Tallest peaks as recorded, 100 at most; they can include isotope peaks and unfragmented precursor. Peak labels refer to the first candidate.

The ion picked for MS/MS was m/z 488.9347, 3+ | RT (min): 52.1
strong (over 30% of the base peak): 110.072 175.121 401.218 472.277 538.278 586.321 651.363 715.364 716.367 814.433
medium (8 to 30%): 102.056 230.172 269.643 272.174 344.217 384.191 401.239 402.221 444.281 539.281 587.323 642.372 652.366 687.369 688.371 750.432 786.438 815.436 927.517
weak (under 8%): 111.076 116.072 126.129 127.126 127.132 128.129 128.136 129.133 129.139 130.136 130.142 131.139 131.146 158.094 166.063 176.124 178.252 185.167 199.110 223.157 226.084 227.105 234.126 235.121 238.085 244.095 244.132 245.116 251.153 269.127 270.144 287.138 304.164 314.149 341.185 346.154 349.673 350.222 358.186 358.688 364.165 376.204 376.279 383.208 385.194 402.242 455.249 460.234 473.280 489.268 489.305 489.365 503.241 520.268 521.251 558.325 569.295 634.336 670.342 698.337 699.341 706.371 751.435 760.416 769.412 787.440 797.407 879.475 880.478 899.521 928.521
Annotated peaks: 715.36 = b5, 401.22 = y3, 586.32 = b4, 538.28 = y4, 110.07 = imm H, 175.12 = y1, 651.36 = y5, 814.43 = b6, 472.28 = b3, 716.37 = b5+i, 687.37 = a5, 401.24 = b2, 384.19 = y3-NH3, 815.44 = b6+i, 652.37 = y5+i, 269.64 = y4(2+), 402.22 = y3+i, 539.28 = y4+i, 102.06 = imm E, 587.32 = b4+i, 444.28 = a3, 750.43 = y6, 786.44 = a6, 927.52 = b7, 230.17 = cleaved tag, 688.37 = a5+i, 344.22 = b1, 235.12 = HP internal, 251.15 = IH internal, 227.11 = PE internal, 558.33 = a4, 928.52 = b7+i, 473.28 = b3+i, 346.15 = HPE-H2O internal, 131.14 = tag reporter, 130.14 = tag reporter, 131.15 = tag reporter, 129.13 = tag reporter, 304.16 = y2, 128.13 = tag reporter, 129.14 = tag reporter, 270.14 = y4(2+)+i, 698.34 = b5-NH3, 130.14 = tag reporter, 521.25 = y4-NH3, 520.27 = y4-H2O, 127.13 = tag reporter, 383.21 = y3-H2O, 751.44 = y6+i, 128.14 = tag reporter, 199.11 = PE-CO internal, 126.13 = tag reporter, 127.13 = tag reporter, 244.10 = NE internal, 787.44 = a6+i, 287.14 = y2-NH3, 879.48 = y7, 385.19 = y3-NH3+i, 158.09 = y1-NH3, 797.41 = b6-NH3, 402.24 = b2+i, 350.22 = VIH internal, 226.08 = NE-H2O internal, 111.08 = imm H+i, 176.12 = y1+i, 223.16 = IH-CO internal, 364.17 = HPE internal, 569.30 = b4-NH3, 634.34 = y5-NH3, 899.52 = a7, 880.48 = y7+i, 699.34 = b5-NH3+i, 455.25 = b3-NH3
Candidate: [TMT6plex]-NGANEVIHPER
Assignment confidence: very strong, 99%
Modified residues: a TMT 6/10/11-plex tag on the N-terminus
Matched intensity: 90%
Backbone bonds with an ion: 10 of 10
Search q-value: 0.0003
Organism: Desulfitobacterium hafniense
Measured neutral mass: 1463.782 Da
Residues the ladder does not order: none

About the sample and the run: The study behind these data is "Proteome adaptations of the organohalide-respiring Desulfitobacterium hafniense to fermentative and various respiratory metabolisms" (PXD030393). Taxonomy: Desulfitobacterium hafniense DCB-2. Recorded for this sample: strain: DCB-2; material: cells; extract: OFF-Gel peptide fraction; fraction: 05. Proteins were digested with trypsin. Fragment spectra were generated by HCD and measured on Orbitrap Fusion Lumos.